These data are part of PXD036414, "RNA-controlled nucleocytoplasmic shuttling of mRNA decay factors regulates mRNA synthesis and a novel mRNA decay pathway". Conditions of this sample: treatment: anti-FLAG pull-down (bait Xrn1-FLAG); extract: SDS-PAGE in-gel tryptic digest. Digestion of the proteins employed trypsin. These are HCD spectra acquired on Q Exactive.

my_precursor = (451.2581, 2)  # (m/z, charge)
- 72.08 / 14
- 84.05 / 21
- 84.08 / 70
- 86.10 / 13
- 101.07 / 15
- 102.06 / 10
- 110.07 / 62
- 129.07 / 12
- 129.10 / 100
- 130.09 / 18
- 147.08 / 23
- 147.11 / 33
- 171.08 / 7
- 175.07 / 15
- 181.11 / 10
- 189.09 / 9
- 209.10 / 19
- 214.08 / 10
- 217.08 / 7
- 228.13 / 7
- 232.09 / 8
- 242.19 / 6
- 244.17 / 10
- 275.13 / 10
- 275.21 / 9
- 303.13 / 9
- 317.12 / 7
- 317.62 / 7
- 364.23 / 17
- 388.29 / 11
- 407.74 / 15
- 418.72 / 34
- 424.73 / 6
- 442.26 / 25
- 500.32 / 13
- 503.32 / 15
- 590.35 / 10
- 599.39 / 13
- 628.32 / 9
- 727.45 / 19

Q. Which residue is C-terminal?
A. It is lysine (K).

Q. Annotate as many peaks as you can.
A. 129.10 y1-H2O, 84.08 immonium K-NH3, 147.11 y1, 442.26 precursor-H2O 2+, 147.08 a2, 84.05 immonium Q-NH3, 727.45 y7, 130.09 y1-NH3, 364.23 y7 2+, 101.07 immonium Q, 175.07 b2, 407.74 y8 2+, 72.08 immonium V, 500.32 y4, 599.39 y5, 244.17 y2, 214.08 b3-H2O, 303.13 b4, 232.09 b3, 228.13 int GAV

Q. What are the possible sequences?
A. SSGAVQKPK, 99%